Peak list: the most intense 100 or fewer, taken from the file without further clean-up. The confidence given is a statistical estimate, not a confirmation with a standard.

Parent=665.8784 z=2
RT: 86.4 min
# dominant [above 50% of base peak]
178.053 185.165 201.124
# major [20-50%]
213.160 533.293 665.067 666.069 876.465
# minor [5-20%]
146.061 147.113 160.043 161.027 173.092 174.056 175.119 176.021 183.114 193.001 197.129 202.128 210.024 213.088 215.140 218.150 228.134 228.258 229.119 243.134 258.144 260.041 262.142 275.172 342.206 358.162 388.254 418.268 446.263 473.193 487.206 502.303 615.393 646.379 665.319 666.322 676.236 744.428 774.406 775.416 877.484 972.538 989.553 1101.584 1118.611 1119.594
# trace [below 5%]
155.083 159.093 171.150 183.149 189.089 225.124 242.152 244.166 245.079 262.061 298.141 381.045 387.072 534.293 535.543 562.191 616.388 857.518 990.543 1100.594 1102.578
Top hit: VLELTELN(deam)SLAK, very high
Calculated monoisotopic mass: 1329.7391 Da | Explained intensity: 44% | Backbone bonds with an ion: 8 of 11 | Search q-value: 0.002 | Observed mass: 1329.742 Da | Order not shown by the fragments: V1-L2, T5-E6, S9-L10
Assigned peaks:
mz,ion
201.124,y2-NH3
185.165,a2
213.160,b2
876.465,y8
533.293,y5
147.113,y1
243.134,internal LE
229.119,internal LN(deam)
342.206,b3
215.140,internal LT
989.553,y9
972.538,y9-NH3
418.268,y4
646.379,y6
358.162,internal ELN(deam)
218.150,y2
202.128,y2-NH3 isotope
197.129,internal LT-H2O
225.124,internal LE-H2O
1100.594,y10-H2O
534.293,y5 isotope

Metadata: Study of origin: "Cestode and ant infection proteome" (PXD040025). Sampled organism(s): Temnothorax nylanderi. The peptides result from digestion with trypsin. Fragment spectra were generated by HCD and measured on Q Exactive HF.